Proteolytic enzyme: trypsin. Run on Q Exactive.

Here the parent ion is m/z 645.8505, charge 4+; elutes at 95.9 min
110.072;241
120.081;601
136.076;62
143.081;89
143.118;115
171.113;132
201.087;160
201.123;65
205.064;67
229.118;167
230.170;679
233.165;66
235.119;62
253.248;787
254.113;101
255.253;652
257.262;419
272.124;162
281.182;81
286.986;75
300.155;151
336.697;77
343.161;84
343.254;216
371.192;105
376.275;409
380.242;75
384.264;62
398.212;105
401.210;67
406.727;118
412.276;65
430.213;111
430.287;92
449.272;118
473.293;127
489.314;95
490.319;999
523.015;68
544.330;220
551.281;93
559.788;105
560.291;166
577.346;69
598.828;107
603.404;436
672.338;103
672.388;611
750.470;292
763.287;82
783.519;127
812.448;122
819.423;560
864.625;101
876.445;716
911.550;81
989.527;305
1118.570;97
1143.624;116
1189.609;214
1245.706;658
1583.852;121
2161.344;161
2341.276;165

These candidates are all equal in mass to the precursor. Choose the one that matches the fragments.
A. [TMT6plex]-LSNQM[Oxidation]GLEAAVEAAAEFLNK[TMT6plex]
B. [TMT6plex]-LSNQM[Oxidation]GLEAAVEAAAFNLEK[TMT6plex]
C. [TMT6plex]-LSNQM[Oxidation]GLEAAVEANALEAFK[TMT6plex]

Answer: A
The number of matched b and y ions is 13 for A, 10 for B and 10 for C.

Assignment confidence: secure
Matched peaks: [(490.32, "y2"), (876.45, "b6"), (230.17, "whole tag"), (672.39, "b4"), (120.08, "imm F"), (819.42, "b5"), (603.40, "y3"), (376.28, "y1"), (989.53, "b7"), (750.47, "y4"), (544.33, "b3"), (343.25, "b1"), (1189.61, "b9"), (229.12, "internal VE"), (560.29, "y19⁴⁺"), (272.12, "internal EAA"), (201.09, "internal EA"), (300.16, "internal GLE"), (171.11, "internal GL"), (473.29, "y2-NH3"), (812.45, "b6-CH4SO"), (143.12, "internal GL-CO"), (371.19, "internal GLEA"), (254.11, "internal EAA-H2O"), (1118.57, "b8"), (430.29, "b2"), (143.08, "internal AA"), (343.16, "internal EAAA"), (205.06, "internal M[Oxidation]G"), (201.12, "internal VE-CO"), (412.28, "b2-H2O")]